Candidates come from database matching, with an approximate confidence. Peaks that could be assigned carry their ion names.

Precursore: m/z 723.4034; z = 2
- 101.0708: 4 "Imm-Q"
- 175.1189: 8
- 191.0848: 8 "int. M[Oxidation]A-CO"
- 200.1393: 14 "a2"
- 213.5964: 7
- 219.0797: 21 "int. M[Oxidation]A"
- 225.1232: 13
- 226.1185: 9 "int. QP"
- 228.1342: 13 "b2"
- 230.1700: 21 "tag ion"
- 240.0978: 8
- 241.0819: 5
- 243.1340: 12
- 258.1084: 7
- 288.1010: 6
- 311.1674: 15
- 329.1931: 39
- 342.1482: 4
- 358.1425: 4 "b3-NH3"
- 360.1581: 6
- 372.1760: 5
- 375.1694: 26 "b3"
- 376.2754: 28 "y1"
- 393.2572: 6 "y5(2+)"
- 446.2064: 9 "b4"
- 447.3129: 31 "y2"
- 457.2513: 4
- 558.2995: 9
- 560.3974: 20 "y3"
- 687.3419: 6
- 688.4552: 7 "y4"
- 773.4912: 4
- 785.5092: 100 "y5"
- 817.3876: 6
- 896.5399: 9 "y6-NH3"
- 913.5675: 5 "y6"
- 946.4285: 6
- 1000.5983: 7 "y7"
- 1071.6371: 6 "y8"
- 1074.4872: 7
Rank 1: NLM[Oxidation]ASQPQLAK[TMT6plex]
ID confidence: near certain
Not ruled out: none found
Precursor mass error: +0.8 ppm
Share of listed intensity explained: 66%
Backbone bonds with an ion: 9 of 10
Protein's organism: Homo sapiens

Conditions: Species sampled: Homo sapiens. Experimental condition: material: esophageal biopsy; multiplexed: Barrett's esophagus, paired adjacent normal and non-Barrett's control biopsies. Digestion was done with trypsin. Spectra from Q Exactive HF-X. The software merged each recognised isotope cluster into one peak at charge 1.